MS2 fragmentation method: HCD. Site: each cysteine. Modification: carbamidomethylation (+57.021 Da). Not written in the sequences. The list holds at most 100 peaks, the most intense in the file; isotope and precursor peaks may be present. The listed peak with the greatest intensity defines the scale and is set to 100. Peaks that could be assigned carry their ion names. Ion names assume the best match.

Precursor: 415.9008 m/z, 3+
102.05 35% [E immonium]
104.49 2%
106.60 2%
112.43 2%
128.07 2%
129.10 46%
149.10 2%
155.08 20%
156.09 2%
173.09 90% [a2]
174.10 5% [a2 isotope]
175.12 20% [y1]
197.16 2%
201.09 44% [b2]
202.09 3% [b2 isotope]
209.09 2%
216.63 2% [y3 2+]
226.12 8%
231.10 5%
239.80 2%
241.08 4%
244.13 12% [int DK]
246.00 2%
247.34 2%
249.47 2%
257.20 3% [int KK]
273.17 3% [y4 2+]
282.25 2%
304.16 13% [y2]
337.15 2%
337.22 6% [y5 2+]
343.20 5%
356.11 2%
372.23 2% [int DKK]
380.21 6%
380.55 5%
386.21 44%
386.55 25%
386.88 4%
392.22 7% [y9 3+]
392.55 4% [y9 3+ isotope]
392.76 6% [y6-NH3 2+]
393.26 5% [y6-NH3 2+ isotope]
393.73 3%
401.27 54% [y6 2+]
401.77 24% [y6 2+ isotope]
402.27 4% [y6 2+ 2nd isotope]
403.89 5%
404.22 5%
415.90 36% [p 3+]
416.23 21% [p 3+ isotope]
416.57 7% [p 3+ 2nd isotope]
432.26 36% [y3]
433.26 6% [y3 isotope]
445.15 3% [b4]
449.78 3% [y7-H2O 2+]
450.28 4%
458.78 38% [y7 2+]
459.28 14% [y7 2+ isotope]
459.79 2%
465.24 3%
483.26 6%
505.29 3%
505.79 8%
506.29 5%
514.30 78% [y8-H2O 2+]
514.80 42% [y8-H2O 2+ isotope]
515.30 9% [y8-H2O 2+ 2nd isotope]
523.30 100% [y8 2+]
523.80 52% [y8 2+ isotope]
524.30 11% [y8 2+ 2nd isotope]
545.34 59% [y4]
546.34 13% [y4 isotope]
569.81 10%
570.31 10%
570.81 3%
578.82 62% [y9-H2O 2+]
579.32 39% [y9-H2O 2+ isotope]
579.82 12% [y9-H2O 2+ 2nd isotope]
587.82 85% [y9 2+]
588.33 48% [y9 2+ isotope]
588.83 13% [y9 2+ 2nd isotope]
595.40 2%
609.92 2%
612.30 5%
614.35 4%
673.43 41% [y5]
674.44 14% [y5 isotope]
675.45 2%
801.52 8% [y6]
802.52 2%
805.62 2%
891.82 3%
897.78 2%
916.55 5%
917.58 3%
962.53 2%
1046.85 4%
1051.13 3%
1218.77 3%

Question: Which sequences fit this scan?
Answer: AEEDKKLKER
P(correct): 90%